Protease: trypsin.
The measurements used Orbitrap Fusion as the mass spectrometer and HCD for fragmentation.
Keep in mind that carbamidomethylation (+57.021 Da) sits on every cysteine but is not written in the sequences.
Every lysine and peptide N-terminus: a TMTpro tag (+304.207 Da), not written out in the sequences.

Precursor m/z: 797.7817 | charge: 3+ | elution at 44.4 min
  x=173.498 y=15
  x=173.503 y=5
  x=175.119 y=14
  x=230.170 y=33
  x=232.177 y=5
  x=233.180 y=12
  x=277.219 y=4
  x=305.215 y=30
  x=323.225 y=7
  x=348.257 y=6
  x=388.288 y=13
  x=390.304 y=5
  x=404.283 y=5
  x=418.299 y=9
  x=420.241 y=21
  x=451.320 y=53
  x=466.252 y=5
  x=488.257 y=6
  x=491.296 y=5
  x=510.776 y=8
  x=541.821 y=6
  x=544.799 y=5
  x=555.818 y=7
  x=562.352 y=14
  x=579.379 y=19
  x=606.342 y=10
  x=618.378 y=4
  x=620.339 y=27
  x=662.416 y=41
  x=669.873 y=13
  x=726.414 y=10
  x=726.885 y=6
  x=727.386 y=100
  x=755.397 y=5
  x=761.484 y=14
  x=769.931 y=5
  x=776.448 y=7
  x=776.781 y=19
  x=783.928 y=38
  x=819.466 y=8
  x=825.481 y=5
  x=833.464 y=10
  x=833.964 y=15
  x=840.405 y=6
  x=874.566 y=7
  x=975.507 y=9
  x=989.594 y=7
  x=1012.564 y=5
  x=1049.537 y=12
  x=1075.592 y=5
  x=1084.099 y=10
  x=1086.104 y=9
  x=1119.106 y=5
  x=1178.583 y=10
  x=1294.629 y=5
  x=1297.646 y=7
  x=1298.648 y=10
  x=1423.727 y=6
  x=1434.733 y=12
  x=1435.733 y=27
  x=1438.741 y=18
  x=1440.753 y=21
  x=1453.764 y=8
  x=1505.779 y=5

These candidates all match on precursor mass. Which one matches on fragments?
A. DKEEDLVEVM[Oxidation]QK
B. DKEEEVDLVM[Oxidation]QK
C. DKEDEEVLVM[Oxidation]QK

Pick B, DKEEEVDLVM[Oxidation]QK. b and y ions that find a matching peak: 10 for A, 13 for B and 10 for C.

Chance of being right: 99%
Annotated peaks: 305.215 [whole tag] | 420.241 [b1] | 451.320 [y1] | 488.257 [int LVM[Oxidation]Q] | 491.296 [b3(2+)] | 555.818 [b4(2+)] | 562.352 [y2-NH3] | 579.379 [y2] | 620.339 [b5(2+)] | 662.416 [y3-CH4SO] | 669.873 [b6(2+)] | 726.414 [y3] | 727.386 [b7(2+)] | 761.484 [y4-CH4SO] | 776.448 [parent-CH4SO(3+)] | 776.781 [parent-CH4SO(3+) iso1] | 783.928 [b8(2+)] | 825.481 [y4] | 833.464 [b9(2+)] | 833.964 [b9(2+) iso1] | 874.566 [y5-CH4SO] | 989.594 [y6-CH4SO] | 1453.764 [b7]